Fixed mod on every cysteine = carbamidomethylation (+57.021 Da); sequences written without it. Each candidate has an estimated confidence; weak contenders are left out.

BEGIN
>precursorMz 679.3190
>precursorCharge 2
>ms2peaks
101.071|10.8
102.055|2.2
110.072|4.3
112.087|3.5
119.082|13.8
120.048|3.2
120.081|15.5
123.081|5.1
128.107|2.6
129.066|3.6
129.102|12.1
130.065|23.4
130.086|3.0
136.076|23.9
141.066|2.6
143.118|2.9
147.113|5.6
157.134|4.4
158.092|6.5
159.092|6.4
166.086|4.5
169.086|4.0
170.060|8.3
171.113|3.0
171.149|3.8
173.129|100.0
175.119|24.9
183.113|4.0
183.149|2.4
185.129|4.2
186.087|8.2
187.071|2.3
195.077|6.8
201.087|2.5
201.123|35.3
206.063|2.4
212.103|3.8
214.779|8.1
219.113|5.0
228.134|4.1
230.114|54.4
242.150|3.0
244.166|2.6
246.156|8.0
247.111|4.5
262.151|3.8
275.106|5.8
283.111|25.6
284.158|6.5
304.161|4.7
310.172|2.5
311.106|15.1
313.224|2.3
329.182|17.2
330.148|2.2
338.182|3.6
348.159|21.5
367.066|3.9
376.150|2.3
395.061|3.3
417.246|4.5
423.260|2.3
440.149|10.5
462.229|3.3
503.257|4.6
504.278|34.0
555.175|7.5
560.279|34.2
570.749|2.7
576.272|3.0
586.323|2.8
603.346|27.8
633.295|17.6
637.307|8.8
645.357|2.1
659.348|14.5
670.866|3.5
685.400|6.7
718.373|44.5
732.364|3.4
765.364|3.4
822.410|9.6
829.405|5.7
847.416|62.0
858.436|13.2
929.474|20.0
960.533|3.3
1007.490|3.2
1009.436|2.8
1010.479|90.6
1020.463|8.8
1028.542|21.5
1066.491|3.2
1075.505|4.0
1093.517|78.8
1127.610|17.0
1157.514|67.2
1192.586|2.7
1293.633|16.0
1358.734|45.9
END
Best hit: TVM[+15.9949]YEDVSLER 0.99
PTMs: oxidation on M3
Molecular formula: C57H92N14O22S
Theoretical neutral mass: 1356.6231 Da
Mass error: +0.2 ppm
Matched intensity: 55%
Observed mass: 1356.623 Da
Peaks accounted for: 175.119 = y1, 304.161 = y2, 417.246 = y3, 504.278 = y4, 603.346 = y5, 718.373 = y6, 847.416 = y7, 1010.479 = y8, 1157.514 = y9, 201.123 = b2, 348.159 = b3, 158.092 = y1-NH3, 586.323 = y5-NH3, 829.405 = y7-H2O, 1093.517 = y9-CH4SO, 570.749 = y9-NH3++, 1192.586 = y10-CH4SO, 183.113 = b2-H2O, 284.158 = b3-CH4SO, 330.148 = b3-H2O, 173.129 = a2, 247.111 = internal VM[+15.9949], 283.111 = internal M[+15.9949]Y-CO, 311.106 = internal M[+15.9949]Y, 440.149 = internal M[+15.9949]YE, 555.175 = internal M[+15.9949]YED, 102.055 = imm(E), 112.087 = imm(R-NH3), 136.076 = imm(Y)

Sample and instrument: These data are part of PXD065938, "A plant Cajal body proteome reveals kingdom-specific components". Sample: Nicotiana benthamiana. Experimental condition: material: leaf; extract: streptavidin-enriched biotinylated proteins; treatment: biotin labelling; method: Q Exactive HF, top7; pooled peak list. Proteolysis was carried out with trypsin. Fragment m/z values are singly charged equivalents where a charge could be assigned, and as recorded otherwise.